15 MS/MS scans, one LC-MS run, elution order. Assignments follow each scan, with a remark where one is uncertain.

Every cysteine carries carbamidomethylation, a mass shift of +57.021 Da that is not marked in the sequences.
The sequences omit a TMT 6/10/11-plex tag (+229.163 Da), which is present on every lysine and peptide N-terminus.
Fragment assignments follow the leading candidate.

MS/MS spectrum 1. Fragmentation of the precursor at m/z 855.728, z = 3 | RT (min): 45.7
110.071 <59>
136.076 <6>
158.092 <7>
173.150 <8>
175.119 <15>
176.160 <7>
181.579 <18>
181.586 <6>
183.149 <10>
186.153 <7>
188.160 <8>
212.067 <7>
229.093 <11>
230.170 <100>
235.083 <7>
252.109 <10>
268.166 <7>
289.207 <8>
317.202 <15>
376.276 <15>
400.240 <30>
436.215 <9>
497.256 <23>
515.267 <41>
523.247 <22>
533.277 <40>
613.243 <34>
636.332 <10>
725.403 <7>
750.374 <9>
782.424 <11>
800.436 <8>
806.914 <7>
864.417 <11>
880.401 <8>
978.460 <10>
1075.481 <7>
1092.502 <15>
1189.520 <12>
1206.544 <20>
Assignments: 175.119: y1, 436.215: y4, 523.247: y5, 636.332: y6, 750.374: y7, 864.417: y8, 978.460: y9, 1092.502: y10, 1206.544: y11, 317.202: b1, 613.243: b3, 880.401: b6, 158.092: y1-NH3, 1075.481: y10-NH3, 1189.520: y11-NH3, 400.240: b2-H3PO4, 515.267: b3-H3PO4, 725.403: b5-H3PO4, 782.424: b6-H3PO4, 289.207: a1, 229.093: int(NN), 252.109: int(NH), 268.166: int(PIG), 110.071: imm. H, 230.170: whole tag
Match: ST[Phospho]DPIGINNHNNNNNLSSSSR at M+1, highly likely, 95%

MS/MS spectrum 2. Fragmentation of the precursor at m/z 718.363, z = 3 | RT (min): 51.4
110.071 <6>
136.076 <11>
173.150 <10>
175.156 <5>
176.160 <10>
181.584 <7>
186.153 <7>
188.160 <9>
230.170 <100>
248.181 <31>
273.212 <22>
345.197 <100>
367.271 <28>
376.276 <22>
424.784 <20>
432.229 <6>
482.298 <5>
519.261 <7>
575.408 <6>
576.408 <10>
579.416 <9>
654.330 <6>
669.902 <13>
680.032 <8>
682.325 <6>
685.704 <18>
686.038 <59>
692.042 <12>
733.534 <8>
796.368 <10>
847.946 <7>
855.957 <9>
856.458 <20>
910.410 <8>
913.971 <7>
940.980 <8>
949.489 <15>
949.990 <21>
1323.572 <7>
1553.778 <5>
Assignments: 376.276: y1, 733.534: y2, 367.271: y2²⁺, 424.784: y3²⁺, 482.298: y4²⁺, 345.197: b1, 855.957: y11-H3PO4²⁺, 685.704: prec-H3PO4³⁺, 136.076: imm. Y, 230.170: whole tag
Match: N[Deamidated]S[Phospho]SYNNLSDDKK, about even, 55%

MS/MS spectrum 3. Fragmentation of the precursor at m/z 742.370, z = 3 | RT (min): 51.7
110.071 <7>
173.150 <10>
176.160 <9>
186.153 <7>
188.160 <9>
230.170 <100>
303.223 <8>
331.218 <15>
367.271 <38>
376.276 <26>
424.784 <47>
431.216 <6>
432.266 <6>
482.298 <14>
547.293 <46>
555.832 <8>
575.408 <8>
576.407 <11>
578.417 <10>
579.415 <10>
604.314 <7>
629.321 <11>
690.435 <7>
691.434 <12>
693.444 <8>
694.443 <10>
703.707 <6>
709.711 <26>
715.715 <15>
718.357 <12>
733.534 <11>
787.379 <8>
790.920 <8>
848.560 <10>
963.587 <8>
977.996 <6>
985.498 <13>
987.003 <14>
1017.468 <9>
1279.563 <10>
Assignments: 376.276: y1, 733.534: y2, 367.271: y2²⁺, 848.560: y3, 424.784: y3²⁺, 963.587: y4, 482.298: y4²⁺, 555.832: y5²⁺, 331.218: b1, 432.266: b2, 547.293: b3, 604.314: b4, 718.357: b5, 790.920: y10-H3PO4²⁺, 787.379: b6-H2O, 1017.468: b8-H3PO4, 1279.563: b10-H3PO4, 303.223: a1, 709.711: prec-H3PO4³⁺, 230.170: whole tag
Match: TTDGNST[Phospho]EFN[Deamidated]DKK, highly likely, 85%

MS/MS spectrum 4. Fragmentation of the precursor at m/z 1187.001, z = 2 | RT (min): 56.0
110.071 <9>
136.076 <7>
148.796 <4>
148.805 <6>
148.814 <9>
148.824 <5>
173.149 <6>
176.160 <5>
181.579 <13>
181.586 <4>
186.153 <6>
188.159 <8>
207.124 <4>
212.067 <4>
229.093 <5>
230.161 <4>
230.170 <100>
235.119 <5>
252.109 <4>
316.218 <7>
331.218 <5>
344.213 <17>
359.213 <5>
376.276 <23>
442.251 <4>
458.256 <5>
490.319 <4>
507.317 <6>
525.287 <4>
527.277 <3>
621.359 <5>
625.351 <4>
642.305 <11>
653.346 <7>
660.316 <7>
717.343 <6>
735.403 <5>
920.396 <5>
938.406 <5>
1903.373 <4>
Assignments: 376.276: y1, 507.317: y2, 621.359: y3, 735.403: y4, 344.213: b1, 458.256: b2, 660.316: b4, 938.406: b6, 527.277: b3-H2O, 642.305: b4-H2O, 920.396: b6-H2O, 316.218: a1, 136.076: imm. Y, 230.170: whole tag
Match: NNSDYDNY[Phospho]NNNNNMK at M+1, about even, 45%; else NNSDYDNY[Phospho]NNN[Deamidated]NNMK, less likely, 20%; else NNSDYDNY[Phospho]N[Deamidated]NNNNMK, less likely, 10%; else NNSDYDN[Deamidated]Y[Phospho]NNNNNMK, less likely, 10%
Deamidation and a 13C precursor both add about 1 Da.

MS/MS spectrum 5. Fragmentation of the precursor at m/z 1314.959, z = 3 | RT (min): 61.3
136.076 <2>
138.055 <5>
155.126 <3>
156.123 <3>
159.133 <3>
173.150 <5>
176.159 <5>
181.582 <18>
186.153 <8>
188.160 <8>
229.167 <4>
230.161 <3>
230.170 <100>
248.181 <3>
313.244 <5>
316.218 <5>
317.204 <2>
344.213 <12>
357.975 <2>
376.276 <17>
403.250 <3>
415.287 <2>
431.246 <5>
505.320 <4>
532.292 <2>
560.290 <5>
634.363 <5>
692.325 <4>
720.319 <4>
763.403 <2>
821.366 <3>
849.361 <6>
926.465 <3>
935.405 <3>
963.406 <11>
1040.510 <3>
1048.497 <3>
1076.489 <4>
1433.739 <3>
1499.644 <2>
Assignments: 376.276: y1, 505.320: y2, 634.363: y3, 763.403: y4, 926.465: y5, 1040.510: y6, 344.213: b1, 431.246: b2, 560.290: b3, 720.319: b4, 849.361: b5, 963.406: b6, 1076.489: b7, 1433.739: b8, 316.218: a1, 403.250: a2, 532.292: a3, 692.325: a4, 821.366: a5, 935.405: a6, 1048.497: a7, 136.076: imm. Y, 230.170: whole tag
Match: NSECENIKGEENS[Phospho]VGKENDNYEEEK at M+2, highly likely, 95%

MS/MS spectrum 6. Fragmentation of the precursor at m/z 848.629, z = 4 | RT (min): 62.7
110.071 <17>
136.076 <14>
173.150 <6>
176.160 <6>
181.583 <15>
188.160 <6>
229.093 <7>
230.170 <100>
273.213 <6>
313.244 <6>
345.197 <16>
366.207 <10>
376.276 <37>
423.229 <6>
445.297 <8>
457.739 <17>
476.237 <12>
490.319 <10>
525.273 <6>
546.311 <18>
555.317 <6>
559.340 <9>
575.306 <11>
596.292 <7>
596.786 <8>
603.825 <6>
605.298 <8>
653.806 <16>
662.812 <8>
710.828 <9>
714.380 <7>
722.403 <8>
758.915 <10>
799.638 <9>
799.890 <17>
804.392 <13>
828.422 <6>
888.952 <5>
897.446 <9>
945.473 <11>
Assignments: 376.276: y1, 345.197: b1, 476.237: b2, 575.306: b3, 366.207: b4²⁺, 423.229: b5²⁺, 445.297: y2-H3PO4, 559.340: y3-H3PO4, 722.403: y4-H3PO4, 546.311: y7-H3PO4²⁺, 603.825: y8-H3PO4²⁺, 945.473: y14-H3PO4²⁺, 714.380: b4-NH3, 828.422: b5-NH3, 457.739: b6-H3PO4²⁺, 596.292: b8-H3PO4²⁺, 229.093: int(NN), 136.076: imm. Y, 230.170: whole tag
Match: DMVRNS[Phospho]YNNNNNNNIDVNRYNS[Phospho]K at M+1, more likely than not, 70%

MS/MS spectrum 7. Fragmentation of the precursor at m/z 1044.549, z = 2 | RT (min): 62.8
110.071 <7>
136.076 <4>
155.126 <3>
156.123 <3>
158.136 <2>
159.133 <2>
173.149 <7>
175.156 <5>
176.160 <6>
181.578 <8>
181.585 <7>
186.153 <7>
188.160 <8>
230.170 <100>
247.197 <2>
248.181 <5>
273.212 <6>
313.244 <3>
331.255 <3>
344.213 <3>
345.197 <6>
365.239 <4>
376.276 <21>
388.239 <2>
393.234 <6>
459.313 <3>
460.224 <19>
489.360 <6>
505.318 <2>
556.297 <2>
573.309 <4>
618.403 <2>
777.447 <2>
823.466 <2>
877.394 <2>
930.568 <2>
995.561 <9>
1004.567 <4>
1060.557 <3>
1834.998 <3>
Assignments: 376.276: y1, 489.360: y2, 618.403: y3, 345.197: b1, 460.224: b2, 573.309: b3, 930.568: b4, 230.170: whole tag
Match: DDIKGGS[Phospho]EEEIK at M+1, almost certain, 99%

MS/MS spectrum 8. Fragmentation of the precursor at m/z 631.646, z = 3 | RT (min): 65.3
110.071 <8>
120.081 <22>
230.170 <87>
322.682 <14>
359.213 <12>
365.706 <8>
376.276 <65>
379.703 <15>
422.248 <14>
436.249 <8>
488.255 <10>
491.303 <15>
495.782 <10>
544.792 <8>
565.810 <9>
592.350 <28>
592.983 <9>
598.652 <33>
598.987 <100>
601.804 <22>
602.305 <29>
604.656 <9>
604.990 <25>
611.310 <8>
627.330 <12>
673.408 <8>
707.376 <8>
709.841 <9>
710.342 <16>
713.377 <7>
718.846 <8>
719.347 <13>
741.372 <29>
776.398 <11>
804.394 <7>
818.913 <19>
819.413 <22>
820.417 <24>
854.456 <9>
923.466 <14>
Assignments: 376.276: y1, 491.303: y2, 592.350: y3, 707.376: y4, 359.213: b1, 488.255: b2, 322.682: b3²⁺, 379.703: b4²⁺, 436.249: b5²⁺, 776.398: y5-H3PO4, 923.466: y6-H3PO4, 627.330: b3-NH3, 741.372: b4-NH3, 854.456: b5-NH3, 601.804: b8-H3PO4²⁺, 709.841: b10-H3PO4²⁺, 598.652: prec-H3PO4³⁺, 120.081: imm. F, 230.170: whole tag, 598.987: prec-H3PO4³⁺ isotope, 602.305: b8-H3PO4²⁺ isotope, 710.342: b10-H3PO4²⁺ isotope
Match: EERNIFS[Phospho]DTDK at M+1, almost certain, 99%

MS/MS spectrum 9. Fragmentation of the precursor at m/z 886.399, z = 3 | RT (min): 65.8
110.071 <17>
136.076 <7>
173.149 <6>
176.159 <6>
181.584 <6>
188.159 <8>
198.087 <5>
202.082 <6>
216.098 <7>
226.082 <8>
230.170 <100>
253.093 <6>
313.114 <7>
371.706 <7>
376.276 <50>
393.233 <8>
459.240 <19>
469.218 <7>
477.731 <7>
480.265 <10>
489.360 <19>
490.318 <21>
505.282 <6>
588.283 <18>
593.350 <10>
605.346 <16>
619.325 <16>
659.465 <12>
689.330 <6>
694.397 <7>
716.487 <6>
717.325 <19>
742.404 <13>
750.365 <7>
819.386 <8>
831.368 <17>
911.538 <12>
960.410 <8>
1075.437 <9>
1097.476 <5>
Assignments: 376.276: y1, 490.318: y2, 605.346: y3, 742.404: y4, 371.706: y4²⁺, 393.233: b1, 480.265: b2, 593.350: b3, 694.397: b4, 110.071: imm. H, 136.076: imm. Y, 230.170: whole tag
Match: YSLTS[Phospho]NNNDS[Phospho]QTSIHDNK at M+1, less likely, 25%; else YSLTS[Phospho]NNNDSQT[Phospho]SIHDNK at M+1, less likely, 20%; else YSLTS[Phospho]NNNDSQTS[Phospho]IHDNK at M+1, less likely, 15%; else YSLTSNNNDS[Phospho]QT[Phospho]SIHDNK at M+1, less likely, 10%
Too few site-determining ions to place the modification firmly.

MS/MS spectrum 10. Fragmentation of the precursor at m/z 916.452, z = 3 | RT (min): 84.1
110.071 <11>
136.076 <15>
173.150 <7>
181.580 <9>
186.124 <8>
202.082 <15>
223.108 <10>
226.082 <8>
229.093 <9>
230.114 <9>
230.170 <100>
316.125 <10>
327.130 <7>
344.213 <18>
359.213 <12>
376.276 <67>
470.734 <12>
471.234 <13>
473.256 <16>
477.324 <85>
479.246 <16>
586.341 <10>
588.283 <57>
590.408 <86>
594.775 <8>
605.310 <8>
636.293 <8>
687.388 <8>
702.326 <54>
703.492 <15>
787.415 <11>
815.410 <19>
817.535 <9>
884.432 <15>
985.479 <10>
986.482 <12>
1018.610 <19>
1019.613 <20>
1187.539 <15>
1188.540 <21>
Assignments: 376.276: y1, 477.324: y2, 590.408: y3, 703.492: y4, 817.535: y5, 1018.610: y7, 344.213: b1, 473.256: b2, 588.283: b3, 702.326: b4, 815.410: b5, 884.432: b6-H3PO4, 985.479: b7-H3PO4, 1187.539: b9-H3PO4, 787.415: a5, 202.082: int(SN), 229.093: int(NN), 230.114: int(TQ), 316.125: int(SNN), 230.170: whole tag, 986.482: b7-H3PO4 isotope, 1019.613: y7 isotope, 1188.540: b9-H3PO4 isotope
Match: NEDNIS[Phospho]TSDTQNVSNNIITK at M+2, more likely than not, 70%; else NEDNIST[Phospho]SDTQNVSNNIITK at M+2, less likely, 15%; else NEDNISTS[Phospho]DTQNVSNNIITK at M+2, less likely, 10%
Too few site-determining ions to place the modification firmly.

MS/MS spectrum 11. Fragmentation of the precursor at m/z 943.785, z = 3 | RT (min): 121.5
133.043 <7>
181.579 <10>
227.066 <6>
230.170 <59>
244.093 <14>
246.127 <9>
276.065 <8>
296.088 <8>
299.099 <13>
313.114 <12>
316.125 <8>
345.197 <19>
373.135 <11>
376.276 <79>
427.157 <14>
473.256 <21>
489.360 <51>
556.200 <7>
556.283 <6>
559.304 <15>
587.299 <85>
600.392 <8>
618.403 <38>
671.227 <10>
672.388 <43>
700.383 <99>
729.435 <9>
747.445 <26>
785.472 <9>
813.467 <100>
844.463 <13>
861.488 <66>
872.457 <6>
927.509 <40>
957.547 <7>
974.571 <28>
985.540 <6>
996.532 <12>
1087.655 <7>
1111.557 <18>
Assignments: 376.276: y1, 489.360: y2, 618.403: y3, 747.445: y4, 861.488: y5, 974.571: y6, 1087.655: y7, 345.197: b1, 473.256: b2, 587.299: b3, 700.383: b4, 813.467: b5, 927.509: b6, 600.392: y3-H2O, 729.435: y4-H2O, 844.463: y5-NH3, 957.547: y6-NH3, 996.532: b7-H3PO4, 1111.557: b8-H3PO4, 559.304: a3, 672.388: a4, 785.472: a5, 244.093: int(DQ), 276.065: int(DC), 373.135: int(DQE), 133.043: imm. C(cam), 230.170: whole tag
Match: DQNILNS[Phospho]DQEDCLINEELK at M+1, almost certain, 99%

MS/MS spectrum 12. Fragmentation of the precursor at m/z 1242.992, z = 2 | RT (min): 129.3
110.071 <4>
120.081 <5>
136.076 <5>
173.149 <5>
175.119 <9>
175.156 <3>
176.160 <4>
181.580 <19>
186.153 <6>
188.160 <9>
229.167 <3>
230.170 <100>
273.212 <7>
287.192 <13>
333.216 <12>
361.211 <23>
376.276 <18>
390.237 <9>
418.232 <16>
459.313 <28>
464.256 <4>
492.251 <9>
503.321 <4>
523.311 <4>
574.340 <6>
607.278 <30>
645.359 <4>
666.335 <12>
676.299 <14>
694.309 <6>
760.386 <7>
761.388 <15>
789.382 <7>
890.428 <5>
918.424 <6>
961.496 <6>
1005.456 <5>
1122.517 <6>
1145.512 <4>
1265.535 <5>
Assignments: 175.119: y1, 287.192: b1, 418.232: b2, 645.359: b4, 760.386: b5, 666.335: y5-H3PO4, 390.237: a2, 503.321: a3, 120.081: imm. F, 136.076: imm. Y, 230.170: whole tag, 761.388: b5 isotope
Match: GMINDEDS[Phospho]AAEYDFS[Phospho]FQR at M+1, about even, 60%; else GMINDEDSAAEY[Phospho]DFS[Phospho]FQR at M+1, less likely, 10%
Too few site-determining ions to place the modification firmly.

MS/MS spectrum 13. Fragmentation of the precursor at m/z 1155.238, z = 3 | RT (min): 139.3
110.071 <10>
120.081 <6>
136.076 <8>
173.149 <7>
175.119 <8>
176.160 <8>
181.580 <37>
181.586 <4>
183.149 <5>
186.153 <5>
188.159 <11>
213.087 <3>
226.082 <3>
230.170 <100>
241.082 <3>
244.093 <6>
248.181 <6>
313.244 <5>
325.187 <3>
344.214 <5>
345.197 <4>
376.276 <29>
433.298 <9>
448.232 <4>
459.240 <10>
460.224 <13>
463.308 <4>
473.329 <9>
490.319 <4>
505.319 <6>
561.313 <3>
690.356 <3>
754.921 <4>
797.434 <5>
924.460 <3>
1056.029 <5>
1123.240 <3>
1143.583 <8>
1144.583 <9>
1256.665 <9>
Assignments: 175.119: y1, 448.232: y3, 561.313: y4, 690.356: y5, 1143.583: y9, 1256.665: y10, 344.214: b1, 459.240: b2, 754.921: b9²⁺, 136.076: imm. Y, 230.170: whole tag, 1144.583: y9 isotope
Match: NDVTYTKLDT[Phospho]IECDIPINEELSWR at M+1, about even, 50%; else NDVTY[Phospho]TKLDTIECDIPINEELSWR at M+1, less likely, 25%; else NDVT[Phospho]YTKLDTIECDIPINEELSWR at M+1, less likely, 5%
Too few site-determining ions to place the modification firmly.

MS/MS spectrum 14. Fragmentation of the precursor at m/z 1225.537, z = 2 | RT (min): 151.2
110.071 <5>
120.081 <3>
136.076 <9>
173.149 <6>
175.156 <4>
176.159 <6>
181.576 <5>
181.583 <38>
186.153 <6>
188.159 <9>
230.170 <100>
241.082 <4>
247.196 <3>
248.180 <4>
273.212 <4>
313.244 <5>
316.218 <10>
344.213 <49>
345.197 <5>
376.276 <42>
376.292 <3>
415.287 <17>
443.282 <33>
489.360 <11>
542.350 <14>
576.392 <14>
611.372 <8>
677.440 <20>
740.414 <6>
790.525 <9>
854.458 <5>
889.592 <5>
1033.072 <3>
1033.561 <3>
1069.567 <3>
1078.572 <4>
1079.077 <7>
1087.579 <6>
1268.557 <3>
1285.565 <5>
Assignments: 376.276: y1, 489.360: y2, 576.392: y3, 677.440: y4, 790.525: y5, 889.592: y6, 344.213: b1, 443.282: b2, 542.350: b3, 611.372: b4-H3PO4, 740.414: b5-H3PO4, 854.458: b6-H3PO4, 316.218: a1, 415.287: a2, 230.170: whole tag
Match: NVVS[Phospho]ENS[Phospho]CS[Phospho]DVITSLK, almost certain, 98%

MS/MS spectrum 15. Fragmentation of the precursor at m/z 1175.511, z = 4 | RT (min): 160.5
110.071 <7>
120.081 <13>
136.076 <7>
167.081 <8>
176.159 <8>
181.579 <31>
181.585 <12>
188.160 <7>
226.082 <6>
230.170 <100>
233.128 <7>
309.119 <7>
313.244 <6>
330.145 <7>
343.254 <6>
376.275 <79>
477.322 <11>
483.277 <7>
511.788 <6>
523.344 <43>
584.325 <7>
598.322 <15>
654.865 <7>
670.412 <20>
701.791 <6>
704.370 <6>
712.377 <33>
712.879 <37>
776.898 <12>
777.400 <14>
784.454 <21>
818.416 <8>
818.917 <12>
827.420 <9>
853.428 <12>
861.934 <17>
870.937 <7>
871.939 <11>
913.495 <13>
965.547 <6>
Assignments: 376.275: y1, 523.344: y2, 670.412: y3, 784.454: y4, 913.495: y5, 343.254: b1, 965.547: b6, 483.277: b6²⁺, 598.322: b8²⁺, 654.865: b9²⁺, 712.377: b10²⁺, 776.898: b11²⁺, 827.420: b12²⁺, 818.416: b12-H2O²⁺, 861.934: b13-H3PO4²⁺, 110.071: imm. H, 120.081: imm. F, 136.076: imm. Y, 230.170: whole tag, 712.879: b10²⁺ isotope, 777.400: b11²⁺ isotope, 818.917: b12-H2O²⁺ isotope
Match: LNRNTHTELDETS[Phospho]IQNNLDS[Phospho]PYDDDSES[Phospho]LENFFK, less likely, 15%; else LNRNTHTELDETS[Phospho]IQNNLDS[Phospho]PYDDDS[Phospho]ESLENFFK, less likely, 10%; else LNRNTHTELDETSIQNNLDS[Phospho]PYDDDS[Phospho]ES[Phospho]LENFFK, less likely, 10%; else LNRNTHTELDET[Phospho]SIQNNLDS[Phospho]PYDDDSES[Phospho]LENFFK, less likely, 10%
Too few site-determining ions to place the modification firmly.

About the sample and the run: The sample material stems from Plasmodium falciparum 3D7. The sample: strain: 3D7 DiCre PP7-HA:loxP; material: schizonts (saponin-lysed parasite pellet); medium: RPMI 1640 with Albumax II in human erythrocytes; extract: SMOAC phosphopeptide enrichment, basic reversed-phase fractionation; tmt channels: vehicle (DMSO) vs rapamycin-induced PP7 disruption, 5 each; fraction: fraction 4. Enzyme: trypsin. Recorded with HCD fragmentation (instrument: Orbitrap Eclipse).